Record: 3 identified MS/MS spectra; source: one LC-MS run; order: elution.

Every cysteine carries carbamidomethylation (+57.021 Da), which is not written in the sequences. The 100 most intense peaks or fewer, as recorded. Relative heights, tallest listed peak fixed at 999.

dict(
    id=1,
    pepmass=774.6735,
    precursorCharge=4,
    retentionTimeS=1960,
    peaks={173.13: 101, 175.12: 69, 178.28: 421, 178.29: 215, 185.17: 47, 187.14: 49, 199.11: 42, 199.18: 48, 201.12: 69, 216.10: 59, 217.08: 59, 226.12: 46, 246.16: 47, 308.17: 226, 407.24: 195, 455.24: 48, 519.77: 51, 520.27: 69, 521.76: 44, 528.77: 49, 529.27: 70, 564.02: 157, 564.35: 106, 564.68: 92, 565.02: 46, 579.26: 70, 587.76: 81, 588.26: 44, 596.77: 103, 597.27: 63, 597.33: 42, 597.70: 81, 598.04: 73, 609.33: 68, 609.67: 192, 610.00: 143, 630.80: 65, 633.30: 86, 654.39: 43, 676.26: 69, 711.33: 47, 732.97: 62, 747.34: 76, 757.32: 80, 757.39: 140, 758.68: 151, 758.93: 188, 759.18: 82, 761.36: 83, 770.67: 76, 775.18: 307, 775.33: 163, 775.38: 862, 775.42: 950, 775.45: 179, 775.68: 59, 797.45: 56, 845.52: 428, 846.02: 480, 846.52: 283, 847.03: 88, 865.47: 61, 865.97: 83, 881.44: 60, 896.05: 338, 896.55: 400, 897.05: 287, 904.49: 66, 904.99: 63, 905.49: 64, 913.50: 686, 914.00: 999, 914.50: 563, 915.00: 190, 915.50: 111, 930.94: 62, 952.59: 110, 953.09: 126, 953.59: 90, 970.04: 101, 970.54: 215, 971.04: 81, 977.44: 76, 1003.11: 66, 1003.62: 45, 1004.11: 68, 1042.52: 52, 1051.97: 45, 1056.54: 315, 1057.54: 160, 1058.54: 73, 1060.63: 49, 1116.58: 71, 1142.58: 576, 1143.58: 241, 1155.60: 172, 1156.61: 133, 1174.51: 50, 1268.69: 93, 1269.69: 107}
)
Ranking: {"ERM(+15.99)SIQDTNTITPQQLINIRPVIASIK": "fairly high"}
Explained intensity: 29%
Measured neutral mass: 3094.665 Da
Explained peaks: y4-17^2 (201.12) | y15^3 (564.02) | y15^3+i (564.35) | y15^3+2i (564.68) | y15^3+3i (565.02) | b10-18^2 (587.76) | b10-18^2+i (588.26) | b10^2 (596.77) | b10^2+i (597.27) | y16^3 (597.70) | y16^3+i (598.04) | b5 (633.30) | y13^2 (732.97) | parent-64^4 (758.68) | parent-64^4+i (758.93) | parent-64^4+2i (759.18) | b6 (761.36) | y15^2 (845.52) | y15^2+i (846.02) | y15^2+2i (846.52) | y15^2+3i (847.03) | y16^2 (896.05) | y16^2+i (896.55) | y16^2+2i (897.05) | y17^2 (952.59) | y17^2+i (953.09) | y17^2+2i (953.59) | b8 (977.44) | y18^2 (1003.11) | y18^2+i (1003.62) | y18^2+2i (1004.11) | b10-18 (1174.51)

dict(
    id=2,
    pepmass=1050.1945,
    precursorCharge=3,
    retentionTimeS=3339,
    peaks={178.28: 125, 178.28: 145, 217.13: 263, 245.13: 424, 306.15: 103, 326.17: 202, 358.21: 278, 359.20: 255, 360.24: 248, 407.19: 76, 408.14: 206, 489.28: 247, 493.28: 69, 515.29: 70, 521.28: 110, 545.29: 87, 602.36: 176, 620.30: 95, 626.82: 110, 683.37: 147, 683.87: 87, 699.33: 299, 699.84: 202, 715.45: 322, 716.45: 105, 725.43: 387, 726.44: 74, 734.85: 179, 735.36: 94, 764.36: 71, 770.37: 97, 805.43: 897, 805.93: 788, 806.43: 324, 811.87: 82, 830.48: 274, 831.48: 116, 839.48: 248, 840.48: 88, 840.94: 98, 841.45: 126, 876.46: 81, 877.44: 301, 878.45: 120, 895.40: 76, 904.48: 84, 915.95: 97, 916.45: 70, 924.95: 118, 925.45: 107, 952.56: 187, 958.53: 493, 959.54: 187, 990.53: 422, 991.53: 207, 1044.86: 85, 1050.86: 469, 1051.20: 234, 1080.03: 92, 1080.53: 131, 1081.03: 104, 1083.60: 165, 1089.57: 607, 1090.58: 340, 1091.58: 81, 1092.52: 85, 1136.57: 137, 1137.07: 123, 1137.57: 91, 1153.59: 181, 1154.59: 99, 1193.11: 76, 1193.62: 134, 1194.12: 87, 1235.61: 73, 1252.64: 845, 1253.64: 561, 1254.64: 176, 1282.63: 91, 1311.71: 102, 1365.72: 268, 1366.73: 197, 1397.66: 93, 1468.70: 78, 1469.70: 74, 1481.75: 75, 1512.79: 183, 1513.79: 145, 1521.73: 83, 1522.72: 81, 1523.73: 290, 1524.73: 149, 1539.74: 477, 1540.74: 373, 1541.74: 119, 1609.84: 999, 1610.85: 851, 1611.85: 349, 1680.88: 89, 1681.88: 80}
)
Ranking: {"SAFTDNKLLYEDAAPFLYMQDLIEGRK": "high"}
Explained intensity: 80%
Measured neutral mass: 3147.562 Da
Explained peaks: internal-PF-28 (217.13) | internal-PF (245.13) | b3 (306.15) | internal-PFL (358.21) | y3 (360.24) | b4 (407.19) | internal-YED (408.14) | y4 (489.28) | internal-PFLY (521.28) | y9^2 (545.29) | y5 (602.36) | y10^2 (626.82) | y11^2 (683.37) | y11^2+i (683.87) | b12^2 (699.33) | b12^2+i (699.84) | y6 (715.45) | y6+i (716.45) | b13^2 (734.85) | b13^2+i (735.36) | b7 (764.36) | b14^2 (770.37) | y13^2 (805.43) | y13^2+i (805.93) | y13^2+2i (806.43) | y7 (830.48) | y7+i (831.48) | y14^2 (840.94) | y14^2+i (841.45) | y15^2 (876.46) | b8 (877.44) | b8+i (878.45) | y8 (958.53) | y8+i (959.54) | b9 (990.53) | b9+i (991.53) | y18^2 (1080.03) | y18^2+i (1080.53) | y18^2+2i (1081.03) | y9 (1089.57) | y9+i (1090.58) | y9+2i (1091.58) | y19^2 (1136.57) | y19^2+i (1137.07) | y19^2+2i (1137.57) | b10 (1153.59) | b10+i (1154.59) | y20^2 (1193.11) | y20^2+i (1193.62) | y20^2+2i (1194.12) | y10-17 (1235.61) | y10 (1252.64) | y10+i (1253.64) | a11 (1254.64) | b11 (1282.63) | y11 (1365.72) | y11+i (1366.73) | b12 (1397.66) | b13 (1468.70) | b13+i (1469.70) | y12 (1512.79) | y12+i (1513.79) | b14-18 (1521.73) | b14-18+i (1522.72) | b14 (1539.74) | b14+i (1540.74) | b14+2i (1541.74) | y13 (1609.84) | y13+i (1610.85) | y13+2i (1611.85) | y14 (1680.88) | y14+i (1681.88)

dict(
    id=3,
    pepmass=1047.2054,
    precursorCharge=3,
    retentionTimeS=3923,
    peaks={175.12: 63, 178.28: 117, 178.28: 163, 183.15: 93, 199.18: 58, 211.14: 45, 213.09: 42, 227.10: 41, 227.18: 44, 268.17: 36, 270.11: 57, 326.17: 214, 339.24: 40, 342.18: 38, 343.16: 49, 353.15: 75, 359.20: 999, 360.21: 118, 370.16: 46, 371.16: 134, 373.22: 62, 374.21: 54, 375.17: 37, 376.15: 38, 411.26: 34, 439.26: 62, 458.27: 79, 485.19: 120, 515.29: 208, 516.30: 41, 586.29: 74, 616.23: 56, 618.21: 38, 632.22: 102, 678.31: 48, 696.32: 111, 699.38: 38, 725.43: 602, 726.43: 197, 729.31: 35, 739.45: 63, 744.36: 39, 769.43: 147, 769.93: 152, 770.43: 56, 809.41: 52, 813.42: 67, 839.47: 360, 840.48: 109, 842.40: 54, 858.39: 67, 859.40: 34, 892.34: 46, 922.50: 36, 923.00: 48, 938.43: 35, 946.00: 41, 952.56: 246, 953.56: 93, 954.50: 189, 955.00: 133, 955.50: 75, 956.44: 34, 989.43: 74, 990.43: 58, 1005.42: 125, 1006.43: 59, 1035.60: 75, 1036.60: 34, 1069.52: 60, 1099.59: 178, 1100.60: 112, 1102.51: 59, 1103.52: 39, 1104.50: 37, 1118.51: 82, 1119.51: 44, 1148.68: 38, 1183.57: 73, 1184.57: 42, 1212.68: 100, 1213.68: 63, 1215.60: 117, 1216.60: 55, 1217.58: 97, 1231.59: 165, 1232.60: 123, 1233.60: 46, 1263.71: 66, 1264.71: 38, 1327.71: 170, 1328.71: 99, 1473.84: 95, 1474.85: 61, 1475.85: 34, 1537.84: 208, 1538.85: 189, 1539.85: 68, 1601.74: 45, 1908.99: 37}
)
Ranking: {"IVPEEDMSYLPDGRPIDIM(+15.99)LNPLGVPSR": "fairly high"}
Explained intensity: 62%
Measured neutral mass: 3138.594 Da
Explained peaks: y1 (175.12) | internal-LP-28 (183.15) | internal-LP (211.14) | internal-PD (213.09) | internal-PE (227.10) | internal-PLG (268.17) | internal-PDG (270.11) | internal-VPE (326.17) | y3-17 (342.18) | y3 (359.20) | y3+i (360.21) | internal-YLP (374.21) | internal-M(+15.99)LN (375.17) | internal-DIM(+15.99) (376.15) | a4 (411.26) | b4 (439.26) | y4 (458.27) | y5 (515.29) | y5+i (516.30) | internal-PIDIM(+15.99) (586.29) | internal-PIDIM(+15.99)L (699.38) | y7 (725.43) | y7+i (726.43) | y14^2 (769.43) | y14^2+i (769.93) | y14^2+2i (770.43) | y8 (839.47) | y8+i (840.48) | y9 (952.56) | y9+i (953.56) | y10-64 (1035.60) | y10-64+i (1036.60) | y10 (1099.59) | y10+i (1100.60) | y11-64 (1148.68) | y11 (1212.68) | y11+i (1213.68) | y12-64 (1263.71) | y12-64+i (1264.71) | y12 (1327.71) | y12+i (1328.71) | y14-64 (1473.84) | y14-64+i (1474.85) | y14-64+2i (1475.85) | y14 (1537.84) | y14+i (1538.85) | y14+2i (1539.85)

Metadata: Crosslinking mass spectrometry was used to probe how binding of the delta subunit and HelD reshapes Bacillus subtilis RNA polymerase. RNAP purified from a helD/rpoE deletion strain was assembled alone, with delta, with HelD, or with both. Each complex was crosslinked with sulfo-SDA and analysed unfractionated and as size-exclusion fractions enriched for crosslinked peptides. Experimental condition: organism: Bacillus subtilis; material: purified RNA polymerase complex; genotype: RNAP from helD and rpoE (delta) deletion strain; treatment: HelD added; extract: SEC-enriched crosslinked peptides; fraction: SEC fraction 5. enzyme=trypsin. Acquisition was done on Orbitrap Fusion Lumos.